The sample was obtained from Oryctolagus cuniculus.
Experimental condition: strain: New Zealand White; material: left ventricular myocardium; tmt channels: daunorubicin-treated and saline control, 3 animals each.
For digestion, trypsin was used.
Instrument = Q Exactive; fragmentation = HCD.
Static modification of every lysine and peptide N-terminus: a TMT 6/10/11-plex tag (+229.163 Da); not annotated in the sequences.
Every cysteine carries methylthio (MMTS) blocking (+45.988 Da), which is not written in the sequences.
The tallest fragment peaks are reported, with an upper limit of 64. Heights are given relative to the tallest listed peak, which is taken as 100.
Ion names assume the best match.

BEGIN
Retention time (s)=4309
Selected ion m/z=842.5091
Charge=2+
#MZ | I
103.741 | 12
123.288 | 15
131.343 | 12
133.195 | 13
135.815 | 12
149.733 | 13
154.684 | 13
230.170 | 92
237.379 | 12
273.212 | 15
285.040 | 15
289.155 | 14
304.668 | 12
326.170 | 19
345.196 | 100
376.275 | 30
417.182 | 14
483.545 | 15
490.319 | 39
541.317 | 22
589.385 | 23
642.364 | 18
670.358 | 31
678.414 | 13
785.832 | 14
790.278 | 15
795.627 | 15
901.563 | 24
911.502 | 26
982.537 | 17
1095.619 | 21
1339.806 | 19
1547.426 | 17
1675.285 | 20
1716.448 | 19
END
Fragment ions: y1 376.275 | y2 490.319 | y3 589.385 | y6 901.563 | y10 1339.806 | b1 345.196 | b3 541.317 | b4 670.358 | b6 911.502 | b7 982.537 | b8 1095.619 | a4 642.364 | int(PVE) 326.170 | tag ion 230.170
Possible peptides:
- DPVEIQALVNK	99%
Molecular formula: C70[13C]8H132N16[15N]2O22
Monoisotopic mass: 1682.9973 Da
Mass error: +3.8 ppm
Measured neutral mass: 1683.004 Da
Order taken from the database: P2-V3